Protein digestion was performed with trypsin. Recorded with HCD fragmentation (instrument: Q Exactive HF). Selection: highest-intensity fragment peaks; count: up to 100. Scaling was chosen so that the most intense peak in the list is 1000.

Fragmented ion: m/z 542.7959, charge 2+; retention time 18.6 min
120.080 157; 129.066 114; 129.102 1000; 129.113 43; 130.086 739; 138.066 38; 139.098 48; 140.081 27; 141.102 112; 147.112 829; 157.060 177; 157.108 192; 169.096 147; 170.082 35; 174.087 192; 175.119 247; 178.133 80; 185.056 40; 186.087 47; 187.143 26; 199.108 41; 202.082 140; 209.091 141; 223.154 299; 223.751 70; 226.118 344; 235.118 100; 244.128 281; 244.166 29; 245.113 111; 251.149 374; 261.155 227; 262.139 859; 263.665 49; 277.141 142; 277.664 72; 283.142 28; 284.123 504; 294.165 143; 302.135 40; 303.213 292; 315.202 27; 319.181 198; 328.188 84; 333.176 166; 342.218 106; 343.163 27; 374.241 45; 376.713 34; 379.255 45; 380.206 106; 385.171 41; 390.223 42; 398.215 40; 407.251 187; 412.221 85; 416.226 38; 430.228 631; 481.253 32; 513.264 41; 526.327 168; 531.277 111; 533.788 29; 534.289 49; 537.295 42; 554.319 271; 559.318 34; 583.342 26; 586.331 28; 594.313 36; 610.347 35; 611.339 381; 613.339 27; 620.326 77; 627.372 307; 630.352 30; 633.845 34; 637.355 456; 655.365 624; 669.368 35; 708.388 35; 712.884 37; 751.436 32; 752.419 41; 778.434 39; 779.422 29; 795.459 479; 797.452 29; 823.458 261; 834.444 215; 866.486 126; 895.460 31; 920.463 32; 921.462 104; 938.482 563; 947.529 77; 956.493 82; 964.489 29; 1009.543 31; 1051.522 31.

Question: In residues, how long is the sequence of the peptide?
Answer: Residues: 9.

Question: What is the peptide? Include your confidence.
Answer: RHLFTPADK (99%)

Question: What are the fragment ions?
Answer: 147.11 -> y1 | 262.14 -> y2 | 333.18 -> y3 | 430.23 -> y4 | 531.28 -> y5 | 294.17 -> b2 | 407.25 -> b3 | 554.32 -> b4 | 277.66 -> b4++ | 655.37 -> b5 | 328.19 -> b5++ | 752.42 -> b6 | 376.71 -> b6++ | 823.46 -> b7 | 938.48 -> b8 | 129.10 -> y1-H2O | 130.09 -> y1-NH3 | 244.13 -> y2-H2O | 245.11 -> y2-NH3 | 412.22 -> y4-H2O | 513.26 -> y5-H2O | 277.14 -> b2-NH3 | 390.22 -> b3-NH3 | 537.30 -> b4-NH3 | 637.36 -> b5-H2O | 319.18 -> b5-H2O++ | 920.46 -> b8-H2O | 921.46 -> b8-NH3 | 129.11 -> a1 | 379.26 -> a3 | 526.33 -> a4 | 627.37 -> a5 | 795.46 -> a7 | 533.79 -> prec-H2O++ | 534.29 -> prec-NH3++ | 141.10 -> internal PA-CO | 169.10 -> internal PA | 199.11 -> internal TP | 223.15 -> internal HL-CO | 251.15 -> internal HL | 284.12 -> internal PAD | 385.17 -> internal TPAD | 398.22 -> internal HLF | 120.08 -> imm. F
Likely interfering peptide: NSSATRPQGPAGQLNK, 3+, precursor 542.61. Ions: 202.08 -> b2 | 261.16 -> y2 | 374.24 -> y3 | 559.32 -> y5 | 630.35 -> y6 | 1009.54 -> y10